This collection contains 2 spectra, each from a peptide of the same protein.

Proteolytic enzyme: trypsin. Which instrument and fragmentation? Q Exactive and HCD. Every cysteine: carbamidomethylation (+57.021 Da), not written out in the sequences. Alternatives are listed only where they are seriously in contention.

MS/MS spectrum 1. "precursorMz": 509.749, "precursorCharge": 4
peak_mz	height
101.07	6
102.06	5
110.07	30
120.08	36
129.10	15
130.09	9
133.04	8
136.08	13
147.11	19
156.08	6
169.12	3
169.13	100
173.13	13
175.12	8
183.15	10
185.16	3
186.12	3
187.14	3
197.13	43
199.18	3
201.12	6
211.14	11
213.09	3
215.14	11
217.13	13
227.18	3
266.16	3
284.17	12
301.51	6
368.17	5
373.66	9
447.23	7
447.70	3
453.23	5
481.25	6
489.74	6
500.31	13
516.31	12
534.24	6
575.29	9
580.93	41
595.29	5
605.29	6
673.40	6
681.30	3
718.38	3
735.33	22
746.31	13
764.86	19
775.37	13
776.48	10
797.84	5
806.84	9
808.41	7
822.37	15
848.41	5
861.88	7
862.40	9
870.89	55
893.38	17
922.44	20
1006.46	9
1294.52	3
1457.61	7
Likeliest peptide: VPVPDDRFDFLCQYHK, 0.99
Marked peaks: 169.13 (a2); 870.89 (y13^2+); 197.13 (b2); 580.93 (y13^3+); 120.08 (Imm-F); 110.07 (Imm-H); 735.33 (y5); 147.11 (y1); 764.86 (y11^2+); 822.37 (y12^2+); 129.10 (y1-18); 136.08 (Imm-Y); 746.31 (int. PDDRFD); 284.17 (y2); 575.29 (y4); 130.09 (y1-17); 133.04 (Imm-C(cam)); 447.23 (y3); 861.88 (y13-18^2+); 101.07 (Imm-Q); 848.41 (y6); 368.17 (y5^2+); 266.16 (y2-18); 213.09 (int. PD)

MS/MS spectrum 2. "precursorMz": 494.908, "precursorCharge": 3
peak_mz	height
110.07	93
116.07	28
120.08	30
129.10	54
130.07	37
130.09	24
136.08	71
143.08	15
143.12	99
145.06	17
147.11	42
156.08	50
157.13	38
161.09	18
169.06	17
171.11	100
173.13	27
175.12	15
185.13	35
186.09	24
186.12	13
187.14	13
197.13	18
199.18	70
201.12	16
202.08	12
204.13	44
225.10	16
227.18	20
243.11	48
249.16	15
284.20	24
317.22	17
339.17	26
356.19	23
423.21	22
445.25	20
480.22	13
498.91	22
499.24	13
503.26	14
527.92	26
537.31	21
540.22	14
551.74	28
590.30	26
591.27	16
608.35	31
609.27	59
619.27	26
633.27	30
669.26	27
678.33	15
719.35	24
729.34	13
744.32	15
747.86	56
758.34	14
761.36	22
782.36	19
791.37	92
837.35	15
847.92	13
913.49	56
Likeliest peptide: GAHTGQGLGNSFLSH, 0.99
Marked peaks: 110.07 (Imm-H); 609.27 (b7); 156.08 (y1); 243.11 (y2); 120.08 (Imm-F); 590.30 (y5); 356.19 (y3); 761.36 (y7); 591.27 (b7-18); 225.10 (y2-18); 503.26 (y4)

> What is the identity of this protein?
Obg-like ATPase 1 (OLA1, Q5ZM25, Gallus gallus).

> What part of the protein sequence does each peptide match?
VPVPDDRFDFLCQYHK (64-79), GAHTGQGLGNSFLSH (99-113).

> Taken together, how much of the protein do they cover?
31 of 396 amino acid residues (8%).